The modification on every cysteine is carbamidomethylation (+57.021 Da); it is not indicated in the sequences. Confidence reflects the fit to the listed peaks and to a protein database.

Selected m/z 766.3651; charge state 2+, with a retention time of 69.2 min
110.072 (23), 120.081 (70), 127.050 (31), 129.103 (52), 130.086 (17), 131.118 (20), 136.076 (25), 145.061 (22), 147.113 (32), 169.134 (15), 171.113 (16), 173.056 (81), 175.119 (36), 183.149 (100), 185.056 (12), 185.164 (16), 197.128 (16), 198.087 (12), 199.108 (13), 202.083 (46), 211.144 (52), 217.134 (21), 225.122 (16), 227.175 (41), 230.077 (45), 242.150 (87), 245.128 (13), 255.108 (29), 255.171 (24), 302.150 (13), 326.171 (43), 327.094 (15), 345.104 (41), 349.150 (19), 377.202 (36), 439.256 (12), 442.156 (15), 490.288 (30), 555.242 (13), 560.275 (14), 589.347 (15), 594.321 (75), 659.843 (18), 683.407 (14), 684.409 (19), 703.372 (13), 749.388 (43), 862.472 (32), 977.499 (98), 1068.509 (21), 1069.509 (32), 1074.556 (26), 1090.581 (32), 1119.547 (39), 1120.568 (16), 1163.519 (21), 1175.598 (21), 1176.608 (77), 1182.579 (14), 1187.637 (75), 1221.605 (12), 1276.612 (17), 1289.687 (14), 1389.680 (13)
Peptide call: GDGDPIDICVLTEK
How sure: 0.90
Alternatives: none in contention
Molecular formula: C64H106N16O25S
Calculated monoisotopic mass: 1530.7236 Da
Backbone bonds with an ion: 10 of 13
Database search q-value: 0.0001
Organism: Myxococcus xanthus
Order not shown by the fragments: G1-D2, C9-V10, T12-E13
Assignments: 977.499 [y8], 173.056 [b2], 594.321 [y10^2], 1187.637 [y10], 129.103 [y1-H2O], 202.083 [a3], 230.077 [b3], 326.171 [int(DPI)], 749.388 [y6], 345.104 [b4], 377.202 [y3], 147.113 [y1], 1090.581 [y9], 862.472 [y7], 490.288 [y4], 145.061 [a2], 130.086 [y1-NH3], 442.156 [b5], 327.094 [b4-H2O], 555.242 [b6], 439.256 [int(PIDI)]

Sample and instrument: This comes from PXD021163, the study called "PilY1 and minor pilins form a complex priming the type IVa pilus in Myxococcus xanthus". The sample originates from Myxococcus xanthus DK 1622. The enzyme used for digestion was trypsin. Measured on Q Exactive.